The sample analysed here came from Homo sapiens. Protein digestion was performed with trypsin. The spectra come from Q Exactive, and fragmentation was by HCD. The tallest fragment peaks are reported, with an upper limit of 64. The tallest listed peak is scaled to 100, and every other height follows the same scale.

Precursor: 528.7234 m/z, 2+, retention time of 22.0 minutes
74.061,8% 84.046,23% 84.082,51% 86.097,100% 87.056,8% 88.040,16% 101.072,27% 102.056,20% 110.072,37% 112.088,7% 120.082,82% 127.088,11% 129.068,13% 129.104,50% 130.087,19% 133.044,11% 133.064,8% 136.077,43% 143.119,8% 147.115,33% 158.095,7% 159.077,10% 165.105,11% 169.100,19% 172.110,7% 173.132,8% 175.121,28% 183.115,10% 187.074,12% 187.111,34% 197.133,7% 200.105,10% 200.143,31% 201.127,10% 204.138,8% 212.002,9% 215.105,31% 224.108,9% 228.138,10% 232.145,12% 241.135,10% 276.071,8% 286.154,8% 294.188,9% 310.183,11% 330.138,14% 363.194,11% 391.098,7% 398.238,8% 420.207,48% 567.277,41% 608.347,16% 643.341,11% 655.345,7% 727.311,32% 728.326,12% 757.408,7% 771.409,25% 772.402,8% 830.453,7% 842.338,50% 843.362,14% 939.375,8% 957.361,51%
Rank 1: VDDC(+57.02)FGMGR
ID confidence: 99%
PTMs: carbamidomethylation on C4 | Formula: C42H65N13O15S2 | Monoisotopic mass: 1055.4165 Da | Mass error: +14.9 ppm | Cleavages seen: 7 of 8 | Neutral mass: 1055.432 Da | Termini: one end was not made by the enzyme | Order not fixed by the main ion series: G6-M7
Peak labels:
74.061,8% [?] 84.046,23% [?] 84.082,51% [?] 86.097,100% [?] 87.056,8% [?] 88.040,16% [imm. D] 101.072,27% [?] 102.056,20% [?] 110.072,37% [?] 112.088,7% [imm. R-NH3] 120.082,82% [imm. F] 127.088,11% [?] 129.068,13% [?] 129.104,50% [?] 130.087,19% [?] 133.044,11% [imm. C(cam)] 133.064,8% [?] 136.077,43% [?] 143.119,8% [?] 147.115,33% [?] 158.095,7% [y1-NH3] 159.077,10% [?] 165.105,11% [?] 169.100,19% [?] 172.110,7% [?] 173.132,8% [?] 175.121,28% [y1] 183.115,10% [?] 187.074,12% [?] 187.111,34% [a2] 197.133,7% [?] 200.105,10% [?] 200.143,31% [?] 201.127,10% [?] 204.138,8% [?] 212.002,9% [?] 215.105,31% [b2] 224.108,9% [?] 228.138,10% [?] 232.145,12% [y2] 241.135,10% [?] 276.071,8% [?] 286.154,8% [?] 294.188,9% [?] 310.183,11% [?] 330.138,14% [?] 363.194,11% [?] 391.098,7% [internal DDC(+57.02)] 398.238,8% [?] 420.207,48% [y4] 567.277,41% [y5] 608.347,16% [?] 643.341,11% [?] 655.345,7% [?] 727.311,32% [y6] 728.326,12% [?] 757.408,7% [?] 771.409,25% [?] 772.402,8% [?] 830.453,7% [?] 842.338,50% [y7] 843.362,14% [?] 939.375,8% [?] 957.361,51% [y8]